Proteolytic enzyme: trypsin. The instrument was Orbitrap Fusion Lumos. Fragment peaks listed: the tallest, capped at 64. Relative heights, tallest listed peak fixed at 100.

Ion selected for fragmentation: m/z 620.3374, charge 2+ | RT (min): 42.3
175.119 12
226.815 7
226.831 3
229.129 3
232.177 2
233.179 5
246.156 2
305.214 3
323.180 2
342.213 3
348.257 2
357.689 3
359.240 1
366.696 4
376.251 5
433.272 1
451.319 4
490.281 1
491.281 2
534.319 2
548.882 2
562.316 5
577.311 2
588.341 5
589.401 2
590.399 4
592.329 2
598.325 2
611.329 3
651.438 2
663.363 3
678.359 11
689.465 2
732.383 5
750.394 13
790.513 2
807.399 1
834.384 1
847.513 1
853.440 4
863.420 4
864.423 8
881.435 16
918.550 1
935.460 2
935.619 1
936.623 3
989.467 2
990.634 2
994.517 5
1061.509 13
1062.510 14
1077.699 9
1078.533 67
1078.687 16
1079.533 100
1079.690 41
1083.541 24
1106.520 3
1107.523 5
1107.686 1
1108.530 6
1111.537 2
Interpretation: [TMTpro]-AGQ[Deamidated]TSMIAR, 99%
Formula: C45[13C]7H91N13[15N]2O17S | Calculated mass: 1238.6614 Da | Precursor mass error: -0.9 ppm | Matched intensity: 24% | Measured neutral mass: 1238.660 Da | Order not fixed by the main ion series: none
Matched peaks:
- y1, 175.12
- y2-NH3, 229.13
- y2, 246.16
- cleaved tag, 305.21
- y3-NH3, 342.21
- a1, 348.26
- y3, 359.24
- b1, 376.25
- b2, 433.27
- y4, 490.28
- a3, 534.32
- b3, 562.32
- y5, 577.31
- p-H2O²⁺, 611.33
- b4, 663.36
- y6, 678.36
- b5-H2O, 732.38
- b5, 750.39
- y7, 807.40
- a6, 853.44
- b6-H2O, 863.42
- y8, 864.42
- b6, 881.44
- b7, 994.52